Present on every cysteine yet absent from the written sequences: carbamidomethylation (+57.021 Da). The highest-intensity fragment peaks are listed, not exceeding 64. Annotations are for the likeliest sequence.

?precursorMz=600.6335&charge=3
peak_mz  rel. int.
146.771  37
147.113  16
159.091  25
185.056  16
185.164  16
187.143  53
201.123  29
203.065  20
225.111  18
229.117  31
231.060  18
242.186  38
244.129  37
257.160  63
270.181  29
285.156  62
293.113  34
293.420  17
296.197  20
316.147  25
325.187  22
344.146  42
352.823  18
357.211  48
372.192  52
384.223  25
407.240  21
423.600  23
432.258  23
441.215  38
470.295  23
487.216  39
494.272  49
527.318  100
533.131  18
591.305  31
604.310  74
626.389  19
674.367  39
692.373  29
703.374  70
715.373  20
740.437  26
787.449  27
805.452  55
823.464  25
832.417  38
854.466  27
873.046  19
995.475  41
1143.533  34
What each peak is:
  147.113 y1
  244.129 y2
  357.211 y3
  470.295 y4
  527.318 y5
  626.389 y6
  740.437 y7
  854.466 y8
  1143.533 y10
  231.060 b2
  344.146 b3
  203.065 a2
  316.147 a3
  270.181 int VGL
  384.223 int NVGL
Putative peptide: DDLVTLCENNVGLLD(-h2o)K [90%]
Calculated monoisotopic mass: 1798.8771 Da
Error: +0.9 ppm
Intensity explained: 28%
Backbone bonds with an ion: 11 of 15
Order not fixed by the main ion series: V4-L6, C7-E8

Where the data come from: Sample source (organism): Arabidopsis thaliana. Protease for the digest: trypsin.